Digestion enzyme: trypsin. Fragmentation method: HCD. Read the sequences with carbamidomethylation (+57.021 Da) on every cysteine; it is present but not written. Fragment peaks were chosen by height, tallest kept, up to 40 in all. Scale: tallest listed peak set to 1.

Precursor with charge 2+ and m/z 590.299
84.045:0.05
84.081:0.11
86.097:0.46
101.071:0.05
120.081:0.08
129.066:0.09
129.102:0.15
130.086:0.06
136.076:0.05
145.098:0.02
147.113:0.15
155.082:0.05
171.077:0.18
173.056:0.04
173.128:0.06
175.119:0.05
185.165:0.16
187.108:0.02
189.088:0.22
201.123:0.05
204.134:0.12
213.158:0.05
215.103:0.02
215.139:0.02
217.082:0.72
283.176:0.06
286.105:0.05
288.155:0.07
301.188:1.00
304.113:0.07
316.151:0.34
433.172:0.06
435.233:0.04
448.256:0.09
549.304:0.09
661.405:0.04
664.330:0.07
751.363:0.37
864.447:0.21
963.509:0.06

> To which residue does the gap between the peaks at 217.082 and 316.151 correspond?
The peaks are 99.069 apart, matching valine (V) with residue mass 99.068.

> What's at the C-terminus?
Lysine [K].

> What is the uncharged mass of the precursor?
By the relation M = (m/z − 1.00728) × 2, M is 1178.583 Da.

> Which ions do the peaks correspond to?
[(147.113, "y(1)"), (204.134, "y(2)"), (301.188, "y(3)"), (448.256, "y(4)"), (549.304, "y(5)"), (664.330, "y(6)"), (751.363, "y(7)"), (864.447, "y(8)"), (963.509, "y(9)"), (217.082, "b(2)"), (316.151, "b(3)"), (129.102, "y(1)-18"), (130.086, "y(1)-17"), (187.108, "y(2)-17"), (283.176, "y(3)-18"), (189.088, "a(2)"), (288.155, "a(3)"), (155.082, "int PG"), (173.128, "int IS-28"), (185.165, "int VI-28"), (201.123, "int IS"), (213.158, "int VI"), (215.103, "int DV"), (286.105, "int SDT-18"), (304.113, "int SDT"), (84.081, "imm K-17"), (86.097, "imm L/I"), (120.081, "imm F")]

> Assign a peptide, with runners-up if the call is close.
TDVISDTFPGK (prob. 99%)